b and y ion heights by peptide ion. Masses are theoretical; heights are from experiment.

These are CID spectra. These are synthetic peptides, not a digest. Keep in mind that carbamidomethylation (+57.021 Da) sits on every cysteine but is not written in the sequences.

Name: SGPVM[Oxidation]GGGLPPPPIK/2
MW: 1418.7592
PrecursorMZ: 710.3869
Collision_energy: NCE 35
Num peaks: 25
242.114 2 b3
341.182 3 b4
357.250 3 y3
438.271 1 y9^2
454.302 6 y4
488.217 6 b5
540.299 3 y11^2
551.355 14 y5
589.834 5 y12^2
602.260 6 b7
638.360 45 y13^2
648.408 100 y6
659.282 2 b8
666.871 4 y14^2
761.492 3 y7
772.366 38 b9
818.513 5 y8
869.419 8 b10
875.535 6 y9
932.556 39 y10
966.471 6 b11
1063.524 6 b12
1079.592 20 y11
1178.660 2 y12
1273.661 7 b14

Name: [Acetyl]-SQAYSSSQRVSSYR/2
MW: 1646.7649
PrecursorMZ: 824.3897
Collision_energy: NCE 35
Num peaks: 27
258.108 29 b2
329.146 100 b3
338.182 15 y2
425.214 21 y3
448.241 8 y7^2
492.209 45 b4
512.246 65 y4
519.236 3 b9^2
535.273 18 y9^2
579.241 34 b5
611.315 75 y5
612.286 15 b11^2
660.321 20 y11^2
695.839 30 y12^2
759.868 19 y13^2
767.416 5 y6
895.474 8 y7
982.506 10 y8
1037.465 53 b9
1069.538 6 y9
1136.533 33 b10
1156.571 9 y10
1223.565 27 b11
1310.597 25 b12
1319.634 4 y11
1390.671 2 y12
1473.661 55 b13

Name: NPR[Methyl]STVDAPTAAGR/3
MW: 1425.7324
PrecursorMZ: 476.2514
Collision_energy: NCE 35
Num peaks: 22
232.140 3 y2
285.653 3 b5^2
286.661 69 y6^2
303.178 8 y3
322.180 8 y7^2
335.188 12 b6^2
374.215 10 y4
379.693 6 y8^2
392.701 14 b7^2
428.220 100 b8^2
429.227 5 y9^2
527.270 8 b10^2
562.788 9 b11^2
570.299 4 b5
572.315 51 y6
598.307 5 b12^2
643.352 3 y7
669.368 10 b6
758.379 8 y8
784.395 11 b7
855.432 33 b8
857.448 1 y9

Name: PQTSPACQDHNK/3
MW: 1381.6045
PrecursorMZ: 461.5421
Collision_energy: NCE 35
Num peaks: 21
199.611 3 y3^2
226.119 24 b2
261.156 9 y2
321.154 1 y5^2
327.166 3 b3
398.215 7 y3
401.169 8 y6^2
414.198 10 b4
485.214 26 y8^2
511.251 2 b5
513.242 14 y4
528.730 15 y9^2
561.735 10 b10^2
579.254 100 y10^2
582.288 9 b6
618.757 5 b11^2
641.300 14 y5
643.283 9 y11^2
742.319 2 b7
801.331 11 y6
969.421 2 y8

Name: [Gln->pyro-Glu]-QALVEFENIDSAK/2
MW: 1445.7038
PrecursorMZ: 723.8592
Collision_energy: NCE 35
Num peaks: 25
218.150 1 y2
296.160 7 b3
305.182 8 y3
324.172 1 y6^2
388.693 1 y7^2
395.229 47 b4
420.209 23 y4
524.271 39 b5
526.748 2 y9^2
533.293 8 y5
576.283 23 y10^2
632.825 15 y11^2
647.336 31 y6
668.343 3 y12^2
671.340 21 b6
776.378 43 y7
800.383 16 b7
914.425 5 b8
923.447 83 y8
1027.510 30 b9
1052.490 100 y9
1142.536 6 b10
1151.558 2 y10
1229.568 4 b11
1300.606 4 b12